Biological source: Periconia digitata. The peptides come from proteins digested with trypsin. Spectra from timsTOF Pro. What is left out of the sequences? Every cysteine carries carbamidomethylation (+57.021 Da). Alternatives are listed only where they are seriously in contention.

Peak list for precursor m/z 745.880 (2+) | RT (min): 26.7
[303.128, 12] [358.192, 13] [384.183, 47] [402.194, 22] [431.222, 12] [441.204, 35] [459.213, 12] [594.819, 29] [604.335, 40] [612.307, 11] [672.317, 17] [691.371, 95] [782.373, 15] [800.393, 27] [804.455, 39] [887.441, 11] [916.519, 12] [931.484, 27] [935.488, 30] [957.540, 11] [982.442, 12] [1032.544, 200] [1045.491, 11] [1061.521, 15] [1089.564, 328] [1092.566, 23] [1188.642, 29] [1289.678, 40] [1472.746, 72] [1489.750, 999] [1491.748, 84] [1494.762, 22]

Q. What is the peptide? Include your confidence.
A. SGGTVGPMLSSATGIR
Estimated confidence: near certain
Other possibilities: none

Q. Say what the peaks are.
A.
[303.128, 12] [b4] [358.192, 13] [?] [384.183, 47] [b5-H2O] [402.194, 22] [b5] [431.222, 12] [a6] [441.204, 35] [b6-H2O] [459.213, 12] [b6] [594.819, 29] [y12 2+] [604.335, 40] [y6] [612.307, 11] [?] [672.317, 17] [?] [691.371, 95] [y7] [782.373, 15] [b9-H2O] [800.393, 27] [b9] [804.455, 39] [y8] [887.441, 11] [b10] [916.519, 12] [?] [931.484, 27] [?] [935.488, 30] [y9] [957.540, 11] [?] [982.442, 12] [?] [1032.544, 200] [y10] [1045.491, 11] [b12] [1061.521, 15] [?] [1089.564, 328] [y11] [1092.566, 23] [?] [1188.642, 29] [y12] [1289.678, 40] [y13] [1472.746, 72] [?] [1489.750, 999] [?] [1491.748, 84] [?] [1494.762, 22] [?]

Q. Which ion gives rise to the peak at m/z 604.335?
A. At m/z 604.335 the ion is y6, which denotes the last 6 residues (SATGIR), charge 1+.

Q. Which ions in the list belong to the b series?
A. b4, b5, b6, b9, b10 and b12.

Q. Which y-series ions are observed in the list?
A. y6, y7, y8, y9, y10, y11, y12 and y13.

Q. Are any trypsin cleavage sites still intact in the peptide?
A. No.